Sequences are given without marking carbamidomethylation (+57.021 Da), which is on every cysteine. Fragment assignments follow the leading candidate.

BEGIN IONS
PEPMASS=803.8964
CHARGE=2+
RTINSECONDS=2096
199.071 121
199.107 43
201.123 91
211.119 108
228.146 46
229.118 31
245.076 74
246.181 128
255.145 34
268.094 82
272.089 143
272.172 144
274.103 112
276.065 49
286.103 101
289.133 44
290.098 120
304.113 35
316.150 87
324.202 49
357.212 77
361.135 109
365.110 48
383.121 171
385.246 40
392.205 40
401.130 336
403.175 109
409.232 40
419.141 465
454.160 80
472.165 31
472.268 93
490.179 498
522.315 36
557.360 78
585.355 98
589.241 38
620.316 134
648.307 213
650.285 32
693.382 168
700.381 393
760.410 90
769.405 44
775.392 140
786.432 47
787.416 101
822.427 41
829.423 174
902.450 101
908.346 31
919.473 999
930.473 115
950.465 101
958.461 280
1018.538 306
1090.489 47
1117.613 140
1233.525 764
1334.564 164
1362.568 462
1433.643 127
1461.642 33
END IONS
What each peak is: y2 +PR 272.17, y3 +H 409.23, y4 +L 522.32, y6 +GN 693.38, y7 +E 822.43, y8 +P 919.47, y9 +V 1018.54, y10 +V 1117.61, b3 +[+42.0106]-SSS 304.11, b4 +D 419.14, b5 +A 490.18, b6 +V 589.24, y2-NH3 255.15, y3-NH3 392.21, y8-NH3 902.45, b2-H2O 199.07, b3-H2O 286.10, b4-H2O 401.13, b5-H2O 472.17, int. SSD-H2O 272.09, int. SDA 274.10, int. SSD 290.10, int. SSDA 361.14, int. PEGNLH 648.31
Best match: [+42.0106]-SSSDAVVPEGNLHPR
Match confidence: 99%
Modifications: acetylation on the N-terminus; Precursor mass error: +2.2 ppm; Cleavages seen: 10 of 14; From protein: Uncharacterized protein (LMXM_36_4340, E9ATL8); Position in protein: 2-16; Residues whose order the peaks leave open: S1-S3, G10-N11, P14-R15
Probable second peptide in the scan: ARLMLDEECDEVK, charge 2, m/z 804.37; its peaks: b2 228.15, y2 246.18, b4 472.27, b5 585.36, y5 650.29, b6 700.38, b7 829.42, b8 958.46, b10 1233.53, b11 1362.57, b12 1461.64

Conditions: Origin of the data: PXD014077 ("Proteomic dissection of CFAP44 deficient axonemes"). Sample origin: Leishmania mexicana MHOM/GT/2001/U1103. Sample details: strain: MHOM/GT/2001/U1103 Cas9 T7; material: flagellar skeletons (axonemes) of promastigotes; genotype: parental (Cas9 T7); extract: detergent- and salt-insoluble flagellar skeleton fraction. Proteolysis was carried out with trypsin. Spectra were acquired by HCD fragmentation; the instrument was Q Exactive.